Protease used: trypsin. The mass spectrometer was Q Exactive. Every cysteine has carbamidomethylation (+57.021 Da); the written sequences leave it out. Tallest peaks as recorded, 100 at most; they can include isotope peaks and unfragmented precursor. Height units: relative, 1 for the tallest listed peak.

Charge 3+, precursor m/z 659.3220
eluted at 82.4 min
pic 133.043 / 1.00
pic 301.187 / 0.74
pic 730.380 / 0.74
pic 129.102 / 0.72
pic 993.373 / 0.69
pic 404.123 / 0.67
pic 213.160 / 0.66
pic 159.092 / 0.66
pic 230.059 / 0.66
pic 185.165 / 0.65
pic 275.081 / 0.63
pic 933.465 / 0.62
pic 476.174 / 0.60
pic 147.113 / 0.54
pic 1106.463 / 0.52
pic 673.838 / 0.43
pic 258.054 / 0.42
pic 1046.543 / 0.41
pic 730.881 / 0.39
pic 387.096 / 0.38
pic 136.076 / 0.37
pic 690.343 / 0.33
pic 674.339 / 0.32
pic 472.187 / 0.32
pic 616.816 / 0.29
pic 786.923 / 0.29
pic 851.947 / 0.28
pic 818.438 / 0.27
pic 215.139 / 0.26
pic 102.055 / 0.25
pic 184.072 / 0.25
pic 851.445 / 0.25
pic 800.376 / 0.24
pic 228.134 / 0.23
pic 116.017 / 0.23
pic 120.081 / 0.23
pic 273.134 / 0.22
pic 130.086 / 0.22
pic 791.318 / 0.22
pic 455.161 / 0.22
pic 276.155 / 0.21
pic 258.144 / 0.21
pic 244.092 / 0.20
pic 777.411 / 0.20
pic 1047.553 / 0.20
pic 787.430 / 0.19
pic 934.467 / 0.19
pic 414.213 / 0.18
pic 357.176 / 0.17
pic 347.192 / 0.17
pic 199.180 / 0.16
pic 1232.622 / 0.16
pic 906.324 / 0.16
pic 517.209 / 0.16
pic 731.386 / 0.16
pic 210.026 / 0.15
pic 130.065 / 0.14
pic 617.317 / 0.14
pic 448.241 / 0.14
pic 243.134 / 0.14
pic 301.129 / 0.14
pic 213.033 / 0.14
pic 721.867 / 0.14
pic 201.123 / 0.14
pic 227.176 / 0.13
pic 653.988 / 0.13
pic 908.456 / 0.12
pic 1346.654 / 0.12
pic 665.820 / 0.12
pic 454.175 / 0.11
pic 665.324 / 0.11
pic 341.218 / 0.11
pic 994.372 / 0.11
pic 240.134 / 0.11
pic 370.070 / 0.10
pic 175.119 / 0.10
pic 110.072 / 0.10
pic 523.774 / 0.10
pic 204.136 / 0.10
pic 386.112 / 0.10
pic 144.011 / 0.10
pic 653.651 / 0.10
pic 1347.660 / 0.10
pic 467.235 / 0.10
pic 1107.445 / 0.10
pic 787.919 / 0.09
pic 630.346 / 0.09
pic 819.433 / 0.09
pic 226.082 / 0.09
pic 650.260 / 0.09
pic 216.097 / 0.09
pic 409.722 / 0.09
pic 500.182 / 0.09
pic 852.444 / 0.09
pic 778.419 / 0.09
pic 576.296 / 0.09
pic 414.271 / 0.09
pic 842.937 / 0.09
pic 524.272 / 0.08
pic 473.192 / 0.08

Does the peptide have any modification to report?
No, none to report.

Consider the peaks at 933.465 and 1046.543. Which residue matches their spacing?
The spacing of 113.078 matches leucine or isoleucine (L/I), whose residue mass is 113.084.

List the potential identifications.
CNEIINWLDKNQTAEK, 99%

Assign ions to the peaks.
133.043 a1, 730.380 y12++, 129.102 y1-H2O, 404.123 b3, 159.092 imm W, 275.081 b2, 933.465 y8, 147.113 y1, 673.838 y11++, 258.054 b2-NH3, 1046.543 y9, 730.881 y12++ isotope, 387.096 b3-NH3, 690.343 y6, 674.339 y11++ isotope, 616.816 y10++, 786.923 y13++, 851.947 y14++ isotope, 818.438 y7, 215.139 internal EI-CO, 102.055 imm E, 851.445 y14++, 228.134 internal IN, 273.134 internal NW-CO, 130.086 y1-NH3, 276.155 y2, 258.144 y2-H2O, 244.092 internal NE, 1047.553 y9 isotope, 787.430 y13++ isotope, 934.467 y8 isotope, 414.213 internal INW, 357.176 internal NEI, 347.192 y3, 199.180 internal II-CO, 1232.622 y10, 517.209 b4, 731.386 y12++ 2nd isotope, 617.317 y10++ isotope, 448.241 y4, 243.134 internal EI, 301.129 internal NW, 721.867 y12-NH3++, 227.176 internal II, 653.988 precursor-NH3+++ isotope, 908.456 y15++, 1346.654 y11, 665.820 y11-NH3++ isotope, 665.324 y11-NH3++, 341.218 internal IIN, 523.774 y9++, 386.112 b3-H2O, 653.651 precursor-NH3+++, 1347.660 y11 isotope, 467.235 y8++, 226.082 internal NE-H2O, 216.097 internal NE-CO, 409.722 y7++, 500.182 b4-NH3, 852.444 y14++ 2nd isotope, 576.296 y5, 842.937 y14-NH3++, 524.272 y9++ isotope

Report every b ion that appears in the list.
b2, b3 and b4.

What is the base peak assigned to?
The m/z 133.043 peak is a1, meaning the first residue (C), charge 1+, minus CO.

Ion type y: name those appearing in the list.
y1, y2, y3, y4, y5, y6, y7, y8, y9, y10, y11, y12, y13, y14 and y15.